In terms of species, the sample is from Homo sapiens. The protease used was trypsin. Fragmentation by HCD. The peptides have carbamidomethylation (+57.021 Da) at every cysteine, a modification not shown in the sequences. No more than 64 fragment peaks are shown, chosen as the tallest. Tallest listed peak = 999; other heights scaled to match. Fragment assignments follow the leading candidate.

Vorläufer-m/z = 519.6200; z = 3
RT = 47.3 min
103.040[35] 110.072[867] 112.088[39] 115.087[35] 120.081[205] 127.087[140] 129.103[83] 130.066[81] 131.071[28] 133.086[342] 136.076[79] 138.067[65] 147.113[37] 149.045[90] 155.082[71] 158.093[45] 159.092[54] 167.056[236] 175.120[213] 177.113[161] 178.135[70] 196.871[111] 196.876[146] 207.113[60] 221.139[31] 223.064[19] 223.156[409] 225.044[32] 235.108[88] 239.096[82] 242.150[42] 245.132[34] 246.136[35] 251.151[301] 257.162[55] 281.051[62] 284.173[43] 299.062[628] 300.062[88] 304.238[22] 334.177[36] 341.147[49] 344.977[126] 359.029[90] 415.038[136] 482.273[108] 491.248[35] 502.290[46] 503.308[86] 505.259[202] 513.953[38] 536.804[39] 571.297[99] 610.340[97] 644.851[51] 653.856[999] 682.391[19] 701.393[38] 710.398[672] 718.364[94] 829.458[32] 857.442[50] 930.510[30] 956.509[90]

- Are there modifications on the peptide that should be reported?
  No modifications to list.

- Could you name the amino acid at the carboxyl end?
  Arginine (R)

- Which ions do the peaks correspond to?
  y1	175.120
y5	571.297
y6	718.364
y9^2+	536.804
y10^2+	610.340
y11^2+	653.856
y12^2+	710.398
b2	251.151
y1-NH3	158.093
y7-NH3	857.442
y8-NH3	956.509
y11-H2O^2+	644.851
y12-H2O^2+	701.393
a2	223.156
int SF-CO	207.113
int SF	235.108
int SFV	334.177
immonium H	110.072
immonium R-NH3	112.088
immonium F	120.081

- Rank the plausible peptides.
    HLSFVVRFPNQGR, probability 99%

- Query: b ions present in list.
  b2.